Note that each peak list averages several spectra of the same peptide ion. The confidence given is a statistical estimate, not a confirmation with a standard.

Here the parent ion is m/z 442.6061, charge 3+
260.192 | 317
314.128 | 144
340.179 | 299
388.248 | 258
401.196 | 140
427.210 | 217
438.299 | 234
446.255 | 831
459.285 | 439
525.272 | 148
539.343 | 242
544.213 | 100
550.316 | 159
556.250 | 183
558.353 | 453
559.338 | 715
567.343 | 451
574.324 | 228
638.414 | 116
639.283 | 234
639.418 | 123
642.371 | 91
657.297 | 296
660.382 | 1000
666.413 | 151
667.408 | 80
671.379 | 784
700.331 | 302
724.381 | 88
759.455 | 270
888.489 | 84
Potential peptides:
* KVPIEVTIGELK	confident
Modifications: none
Molecular formula: C61H108N14O18
Backbone bonds with an ion: 6 of 11
Residues whose order the peaks leave open: K1-I4, G9-E10, L11-K12
Ions assigned: y6+ = 660.38 | y4+ = 446.26 | y5+ = 559.34 | b5+ = 567.34 | y2+ = 260.19 | internal-PIE = 340.18 | y7+ = 759.46 | a5+ = 539.34 | b4+ = 438.30 | b5-NH3+ = 550.32 | b6+ = 666.41 | internal-TIGE = 401.20 | a6+ = 638.41 | y6-H2O+ = 642.37 | y8+ = 888.49 | b6+ 13C = 667.41

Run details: Sample organism: Zea mays. MS/MS fragmentation: CID.